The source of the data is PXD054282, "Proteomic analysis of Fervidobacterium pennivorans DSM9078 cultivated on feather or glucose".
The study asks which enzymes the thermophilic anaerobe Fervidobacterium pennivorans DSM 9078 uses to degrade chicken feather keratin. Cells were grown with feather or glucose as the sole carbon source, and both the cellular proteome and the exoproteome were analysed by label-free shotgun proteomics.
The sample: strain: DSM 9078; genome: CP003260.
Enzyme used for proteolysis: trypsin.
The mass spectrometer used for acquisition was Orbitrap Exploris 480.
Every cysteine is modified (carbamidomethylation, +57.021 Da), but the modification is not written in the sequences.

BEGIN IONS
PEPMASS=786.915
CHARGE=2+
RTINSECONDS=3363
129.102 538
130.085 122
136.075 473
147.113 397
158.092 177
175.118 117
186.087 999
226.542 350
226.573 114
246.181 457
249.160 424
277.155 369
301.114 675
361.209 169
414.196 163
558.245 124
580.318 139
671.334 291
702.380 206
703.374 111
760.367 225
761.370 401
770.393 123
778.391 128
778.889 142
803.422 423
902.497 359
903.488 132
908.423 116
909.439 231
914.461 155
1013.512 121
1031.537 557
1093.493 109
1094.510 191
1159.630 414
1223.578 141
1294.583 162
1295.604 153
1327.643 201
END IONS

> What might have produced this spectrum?
NADIKEVTGGNIDVK
Confidence: very high, 99%

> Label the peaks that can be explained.
b2+ at 186.09; b3+ at 301.11; y10+ at 1031.54; y1-H2O+ at 129.10; y2+ at 246.18; y8+ at 803.42; y11+ at 1159.63; y1+ at 147.11; y9+ at 902.50; b6+ at 671.33; y7+ at 702.38; b13+ at 1327.64; a2+ at 158.09; y3+ at 361.21; b4+ at 414.20; y11++ at 580.32; y1-NH3+ at 130.09

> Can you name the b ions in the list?
b2, b3, b4, b6 and b13.

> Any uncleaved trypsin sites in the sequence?
The missed-cleavage count is 1, with no cut after K5.

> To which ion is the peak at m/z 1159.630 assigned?
That peak, m/z 1159.630, is y11+: the last 11 residues (KEVTGGNIDVK), charge 1+.

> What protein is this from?
Flagellin (Ferpe_1849, H9UEF6), residues 146 to 160.